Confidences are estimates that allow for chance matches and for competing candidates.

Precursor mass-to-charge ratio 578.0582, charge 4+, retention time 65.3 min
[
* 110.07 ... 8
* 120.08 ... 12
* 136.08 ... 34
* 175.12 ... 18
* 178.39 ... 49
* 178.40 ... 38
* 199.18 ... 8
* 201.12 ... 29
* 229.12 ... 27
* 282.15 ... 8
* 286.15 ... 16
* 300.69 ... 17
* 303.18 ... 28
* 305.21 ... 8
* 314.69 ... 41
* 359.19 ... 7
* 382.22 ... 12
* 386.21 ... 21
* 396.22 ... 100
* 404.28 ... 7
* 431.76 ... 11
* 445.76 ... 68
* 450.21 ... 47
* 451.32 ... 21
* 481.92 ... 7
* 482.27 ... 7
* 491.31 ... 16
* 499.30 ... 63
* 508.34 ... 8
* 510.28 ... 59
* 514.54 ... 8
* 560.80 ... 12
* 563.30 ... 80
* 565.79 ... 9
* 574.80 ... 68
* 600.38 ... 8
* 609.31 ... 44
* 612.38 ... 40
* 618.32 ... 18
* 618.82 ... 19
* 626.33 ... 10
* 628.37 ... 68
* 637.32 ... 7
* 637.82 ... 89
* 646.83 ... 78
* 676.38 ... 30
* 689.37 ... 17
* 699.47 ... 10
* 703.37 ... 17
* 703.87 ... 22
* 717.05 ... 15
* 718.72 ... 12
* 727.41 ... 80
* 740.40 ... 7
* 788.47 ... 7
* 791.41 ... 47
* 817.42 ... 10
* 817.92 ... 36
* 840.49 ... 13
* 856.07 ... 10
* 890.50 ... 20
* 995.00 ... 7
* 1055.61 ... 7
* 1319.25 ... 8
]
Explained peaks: 110.07 = imm H; 136.08 = imm Y; 175.12 = y1; 201.12 = int. VE-CO; 229.12 = int. VE; 282.15 = y4^2; 286.15 = y2-NH3; 303.18 = y2; 305.21 = cleaved tag; 314.69 = b3^2; 386.21 = y3-CH4SO; 396.22 = b4^2; 404.28 = b1; 445.76 = b5^2; 450.21 = y3; 491.31 = b2; 499.30 = y4-CH4SO; 510.28 = b6^2; 563.30 = y4; 565.79 = b7-H2O^2; 574.80 = b7^2; 600.38 = a3; 609.31 = b8-H2O^2; 612.38 = y5-CH4SO; 618.32 = b8^2; 618.82 = b8^2 M+1; 628.37 = b3; 637.32 = y11-NH3^2; 637.82 = b9-H2O^2; 646.83 = b9^2; 676.38 = y5; 703.37 = b10^2; 703.87 = b10^2 M+1; 727.41 = y6-CH4SO; 791.41 = y6; 817.42 = b12^2; 840.49 = y7-CH4SO; 890.50 = b5
Proposed peptides:
1. [TMTpro]-VSHYVEESGLLDILM[Oxidation]QR | very strong
Modified residues: a TMTpro tag on the N-terminus and oxidation on M15
Formula: C95[13C]7H166N24[15N]2O32S
Monoisotopic mass: 2308.2058 Da
Precursor error: -0.9 ppm
Backbone bonds with an ion: 16 of 16
Protein match: ARS-binding factor 1 (ABF1, P14164)
Neutral mass: 2308.204 Da
Residues the ladder does not order: none

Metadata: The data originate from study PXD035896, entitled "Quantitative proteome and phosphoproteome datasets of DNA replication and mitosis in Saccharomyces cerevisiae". Sample species: Saccharomyces cerevisiae. Recorded for this sample: strain: W303; material: cells; genotype: wild type; medium: YEPD (yeast extract, peptone, glucose); method: TMT isobaric labelling. Protease used: trypsin. Ions fragmented via HCD.